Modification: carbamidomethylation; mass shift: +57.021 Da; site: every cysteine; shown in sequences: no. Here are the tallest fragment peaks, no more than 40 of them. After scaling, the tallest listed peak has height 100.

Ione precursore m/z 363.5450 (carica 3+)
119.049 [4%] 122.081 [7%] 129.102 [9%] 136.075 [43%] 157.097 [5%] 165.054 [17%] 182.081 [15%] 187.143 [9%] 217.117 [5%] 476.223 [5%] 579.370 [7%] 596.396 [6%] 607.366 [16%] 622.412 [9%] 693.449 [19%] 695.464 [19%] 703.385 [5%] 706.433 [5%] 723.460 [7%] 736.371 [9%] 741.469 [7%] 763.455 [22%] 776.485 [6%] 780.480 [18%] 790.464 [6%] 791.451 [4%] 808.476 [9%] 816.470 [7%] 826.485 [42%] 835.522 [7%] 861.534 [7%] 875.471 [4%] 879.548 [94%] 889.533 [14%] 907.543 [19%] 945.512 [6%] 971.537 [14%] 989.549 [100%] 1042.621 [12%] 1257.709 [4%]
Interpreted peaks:
- 136.075: immonium Y
- 182.081: y_1
- 622.412: b_5
- 695.464: a_6
- 706.433: b_6-NH3
- 723.460: b_6
- 875.471: y_7-NH3
- 879.548: a_8
- 889.533: b_8-H2O
- 907.543: b_8
- 971.537: y_8-H2O
- 989.549: y_8
Putative IDs: {"VPRIRTPSY": "99%"}
PTMs: none; Molecular formula: C49H81N15O13; Error: -0.6 ppm; Cleavages seen: 4 of 8; Source protein: Histone-lysine N-methyltransferase 2A (KMT2A, Q03164); Order taken from the database: P2-R5, P7-S8

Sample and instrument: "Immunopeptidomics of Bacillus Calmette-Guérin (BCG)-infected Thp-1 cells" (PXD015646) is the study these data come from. Sample details: organism: Homo sapiens infected with Mycobacterium bovis BCG; strain: THP-1; material: macrophage-like cells (PMA-differentiated); treatment: infection with BCG-GFP; extract: HLA class I-bound peptides (W6/32 immunoprecipitation); fraction: pooled odd HPLC fractions. Which protease was used? None; the peptides were measured undigested. Analysis was carried out on Orbitrap Fusion Lumos.